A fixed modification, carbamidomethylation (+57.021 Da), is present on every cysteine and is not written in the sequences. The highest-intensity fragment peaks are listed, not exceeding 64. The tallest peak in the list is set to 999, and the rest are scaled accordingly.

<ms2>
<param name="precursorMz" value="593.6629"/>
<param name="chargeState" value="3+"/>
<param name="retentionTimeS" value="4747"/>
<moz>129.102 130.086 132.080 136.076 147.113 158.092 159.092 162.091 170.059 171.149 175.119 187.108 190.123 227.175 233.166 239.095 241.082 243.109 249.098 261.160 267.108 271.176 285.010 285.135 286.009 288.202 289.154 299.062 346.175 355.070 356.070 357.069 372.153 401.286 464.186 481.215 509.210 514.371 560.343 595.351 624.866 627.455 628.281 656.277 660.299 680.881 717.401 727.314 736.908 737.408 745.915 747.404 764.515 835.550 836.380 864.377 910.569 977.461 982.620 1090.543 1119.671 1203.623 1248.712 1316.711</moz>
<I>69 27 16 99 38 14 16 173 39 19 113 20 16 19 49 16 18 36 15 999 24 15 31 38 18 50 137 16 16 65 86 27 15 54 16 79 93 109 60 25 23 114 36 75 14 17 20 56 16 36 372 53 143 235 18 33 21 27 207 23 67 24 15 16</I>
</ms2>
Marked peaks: Y immonium 136.076; y1-NH3 158.092; a1 162.091; y1 175.119; internal-LL 227.175; internal-GGQ 243.109; internal-EH-H2O 249.098; a2 261.160; internal-EH 267.108; y2-NH3 271.176; internal-HF 285.135; y2 288.202; b2 289.154; b3 346.175; internal-GGQE 372.153; y3 401.286; y4 514.371; y9++ 560.343; y10++ 624.866; y5 627.455; b6 660.299; y12++ 717.401; y13-H2O++ 736.908; y13++ 745.915; y6 764.515; y7 835.550; y8 982.620; y9 1119.671; y10 1248.712
Putative peptide: [Delta:H(2)C(2)]-YVGGQEHFAHLLILR - 0.85
PTMs: an acetaldehyde adduct on the N-terminus
Mass error: +2.3 ppm
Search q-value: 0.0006
Protein: Alpha-1-acid glycoprotein 1 (ORM1, P02763)
Residues: 109-123
Neutral mass: 1777.967 Da

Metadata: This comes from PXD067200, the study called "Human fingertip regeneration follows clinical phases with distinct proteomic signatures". Sample organism: Homo sapiens. Experimental condition: material: wound fluid; clinical group: fingertip amputation wound; treatment: silicone finger cap. Digest: trypsin. The mass spectrometer was Q Exactive HF.